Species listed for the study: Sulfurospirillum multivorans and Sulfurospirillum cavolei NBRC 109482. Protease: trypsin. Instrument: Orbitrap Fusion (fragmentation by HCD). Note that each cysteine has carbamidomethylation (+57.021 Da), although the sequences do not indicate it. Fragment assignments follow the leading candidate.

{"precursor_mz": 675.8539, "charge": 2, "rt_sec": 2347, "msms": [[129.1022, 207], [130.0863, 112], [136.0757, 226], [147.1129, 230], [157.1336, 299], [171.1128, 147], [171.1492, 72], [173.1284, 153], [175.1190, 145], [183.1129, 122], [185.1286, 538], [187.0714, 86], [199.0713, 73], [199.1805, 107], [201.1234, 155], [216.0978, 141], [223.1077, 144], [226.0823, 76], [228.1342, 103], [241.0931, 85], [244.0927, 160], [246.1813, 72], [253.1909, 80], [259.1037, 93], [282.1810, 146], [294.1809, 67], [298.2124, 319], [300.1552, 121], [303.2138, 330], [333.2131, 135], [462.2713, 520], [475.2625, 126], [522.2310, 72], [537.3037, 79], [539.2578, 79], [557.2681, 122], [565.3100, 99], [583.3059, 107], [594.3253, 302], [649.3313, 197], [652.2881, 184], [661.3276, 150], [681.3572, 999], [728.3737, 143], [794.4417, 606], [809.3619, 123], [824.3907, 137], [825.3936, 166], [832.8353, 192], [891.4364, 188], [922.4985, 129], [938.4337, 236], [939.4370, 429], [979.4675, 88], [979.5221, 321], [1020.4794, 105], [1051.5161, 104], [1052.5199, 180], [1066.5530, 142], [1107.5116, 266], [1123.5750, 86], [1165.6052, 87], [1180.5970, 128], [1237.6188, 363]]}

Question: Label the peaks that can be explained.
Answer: 147.1129 (y1+); 246.1813 (y2+); 333.2131 (y3+); 537.3037 (y5+); 594.3253 (y6+); 681.3572 (y7+); 794.4417 (y8+); 922.4985 (y9+); 979.5221 (y10+); 1066.5530 (y11+); 1123.5750 (y12+); 1180.5970 (y13+); 1237.6188 (y14+); 171.1128 (b2+); 228.1342 (b3+); 557.2681 (b7+); 129.1022 (y1-H2O+); 130.0863 (y1-NH3+); 462.2713 (y4-H2O+); 539.2578 (b7-H2O+); 259.1037 (int GGGS)

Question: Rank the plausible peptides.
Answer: {"IGGGSGQISGGFSVK": "99%"}
Looks chimeric with: IALINYADGDKR (2+, m/z 674.86): 175.1190 (y1+); 185.1286 (b2+); 298.2124 (b3+); 303.2138 (y2+); 475.2625 (y4+); 661.3276 (y6+); 824.3907 (y7+); 938.4337 (y8+); 1051.5161 (y9+)